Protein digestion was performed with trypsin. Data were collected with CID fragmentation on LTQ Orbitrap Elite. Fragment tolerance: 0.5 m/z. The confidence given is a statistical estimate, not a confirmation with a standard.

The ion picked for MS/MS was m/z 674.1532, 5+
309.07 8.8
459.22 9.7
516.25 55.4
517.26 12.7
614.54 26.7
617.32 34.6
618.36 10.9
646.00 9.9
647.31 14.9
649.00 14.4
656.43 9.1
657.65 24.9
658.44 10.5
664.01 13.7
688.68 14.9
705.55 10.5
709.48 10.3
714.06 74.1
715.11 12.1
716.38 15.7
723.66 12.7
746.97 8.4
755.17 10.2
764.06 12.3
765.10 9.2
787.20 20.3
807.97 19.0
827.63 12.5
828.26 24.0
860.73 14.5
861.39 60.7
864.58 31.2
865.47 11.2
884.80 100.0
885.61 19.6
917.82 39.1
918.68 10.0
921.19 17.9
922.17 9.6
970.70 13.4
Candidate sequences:
* HKAEYTPHVDTGDYIIVLNADKVAVTGNK(+42.01)R (90%)
PTMs: acetylation on K29
Chemical formula: C149H236N42O47
Calculated monoisotopic mass: 3365.7368 Da
Intensity explained: 44%
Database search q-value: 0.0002
Peak assignments: 884.80 -> b24(3+), 516.25 -> y4, 917.82 -> b25(3+), 617.32 -> y5, 864.58 -> b15(2+), 807.97 -> b14(2+), 921.19 -> b16(2+), 716.38 -> y6, 970.70 -> b17(2+), 517.26 -> y4 M+1, 764.06 -> y14(2+), 618.36 -> y5 M+1, 459.22 -> y3